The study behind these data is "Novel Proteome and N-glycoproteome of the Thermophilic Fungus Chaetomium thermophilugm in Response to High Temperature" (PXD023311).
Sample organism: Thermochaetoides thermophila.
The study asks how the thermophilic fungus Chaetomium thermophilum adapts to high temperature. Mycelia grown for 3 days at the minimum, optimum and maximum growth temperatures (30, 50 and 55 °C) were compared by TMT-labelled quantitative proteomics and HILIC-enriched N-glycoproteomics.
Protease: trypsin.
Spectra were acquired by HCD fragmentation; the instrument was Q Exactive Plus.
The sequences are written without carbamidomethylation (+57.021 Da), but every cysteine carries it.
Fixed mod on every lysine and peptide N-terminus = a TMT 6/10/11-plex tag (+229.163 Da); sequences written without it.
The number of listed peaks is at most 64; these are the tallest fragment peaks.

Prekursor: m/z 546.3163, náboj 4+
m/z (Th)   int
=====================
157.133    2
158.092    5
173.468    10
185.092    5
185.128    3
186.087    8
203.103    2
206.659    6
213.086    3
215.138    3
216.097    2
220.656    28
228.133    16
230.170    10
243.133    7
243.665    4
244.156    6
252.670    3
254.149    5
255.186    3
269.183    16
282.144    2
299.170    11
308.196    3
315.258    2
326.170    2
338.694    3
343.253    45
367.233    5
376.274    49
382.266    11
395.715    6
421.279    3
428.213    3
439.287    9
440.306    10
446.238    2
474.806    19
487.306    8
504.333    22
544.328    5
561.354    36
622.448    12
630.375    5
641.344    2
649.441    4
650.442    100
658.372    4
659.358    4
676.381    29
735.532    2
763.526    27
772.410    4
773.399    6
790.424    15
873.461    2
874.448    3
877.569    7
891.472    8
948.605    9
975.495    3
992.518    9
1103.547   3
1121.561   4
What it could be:
#1 LPPILNALETTNN(+0.98)GQK - high
PTMs: deamidation on N13
Molecular formula: C91[13C]8H166N22[15N]2O30
Calculated monoisotopic mass: 2181.2411 Da
Precursor error: -2.3 ppm
Backbone bonds with an ion: 14 of 15
Species: Chaetomium thermophilum
Observed mass: 2181.236 Da
Order taken from the database: P3-I4
Fragment assignments: b4 = 650.442 | y1 = 376.274 | b1 = 343.253 | y3 = 561.354 | y4 = 676.381 | b5 = 763.526 | y2 = 504.333 | internal-LN = 228.133 | y5 = 790.424 | a4 = 622.448 | internal-LNA = 299.170 | b2 = 440.306 | tag ion = 230.170 | b7 = 948.605 | y7 = 992.518 | y2-NH3 = 487.306 | y6 = 891.472 | internal-NA = 186.087 | internal-LE = 243.133 | b6 = 877.569 | y5-NH3 = 773.399 | y5(2+) = 395.715 | y2-NH3(2+) = 244.156 | y3-NH3 = 544.328 | internal-NA-CO = 158.092 | internal-TT-H2O = 185.092 | y4-H2O = 658.372 | y8 = 1121.561 | y4-NH3 = 659.358 | y6-NH3 = 874.448 | internal-PPI = 308.196 | internal-AL = 185.128 | internal-NALE = 428.213 | y2(2+) = 252.670 | internal-LE-CO = 215.138 | y7-NH3 = 975.495 | y4(2+) = 338.694 | y8-H2O = 1103.547 | internal-PPIL = 421.279 | internal-TT = 203.103 | internal-AL-CO = 157.133 | a1 = 315.258 | y6-H2O = 873.461 | a5 = 735.532 | internal-TN = 216.097 | y6(2+) = 446.238